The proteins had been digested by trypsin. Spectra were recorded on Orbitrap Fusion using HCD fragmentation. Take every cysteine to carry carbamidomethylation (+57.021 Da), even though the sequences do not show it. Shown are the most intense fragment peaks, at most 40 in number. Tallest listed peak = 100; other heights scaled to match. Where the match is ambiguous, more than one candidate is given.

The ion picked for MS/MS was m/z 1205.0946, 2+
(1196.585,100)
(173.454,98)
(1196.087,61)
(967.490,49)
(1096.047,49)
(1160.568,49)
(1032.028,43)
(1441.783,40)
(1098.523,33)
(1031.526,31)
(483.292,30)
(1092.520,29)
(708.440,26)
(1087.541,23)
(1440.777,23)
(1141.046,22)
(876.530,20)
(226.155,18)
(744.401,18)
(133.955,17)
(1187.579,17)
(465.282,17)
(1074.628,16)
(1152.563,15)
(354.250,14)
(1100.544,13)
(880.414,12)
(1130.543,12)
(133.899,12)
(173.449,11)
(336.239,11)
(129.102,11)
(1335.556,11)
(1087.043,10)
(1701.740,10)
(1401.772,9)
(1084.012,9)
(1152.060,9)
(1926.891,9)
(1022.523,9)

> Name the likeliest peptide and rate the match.
KPKEPKPAPTPTETSETNQEEA
Confidence in the match: almost certain, 99%

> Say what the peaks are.
226.155 b2; 336.239 b3-H2O; 354.250 b3; 465.282 b4-H2O; 483.292 b4; 708.440 b6; 876.530 b8; 967.490 b18^2; 1022.523 b19-H2O^2; 1031.526 b19^2; 1032.028 b19^2 isotope; 1074.628 b10; 1084.012 y20-NH3^2; 1087.043 b20-H2O^2; 1087.541 b20-NH3^2; 1092.520 y20^2; 1096.047 b20^2; 1141.046 y21^2; 1152.060 b21-NH3^2; 1152.563 b21-NH3^2 isotope; 1160.568 b21^2; 1196.087 parent-H2O^2; 1196.585 parent-NH3^2; 1335.556 y12; 1401.772 b13; 1701.740 y16; 1926.891 y18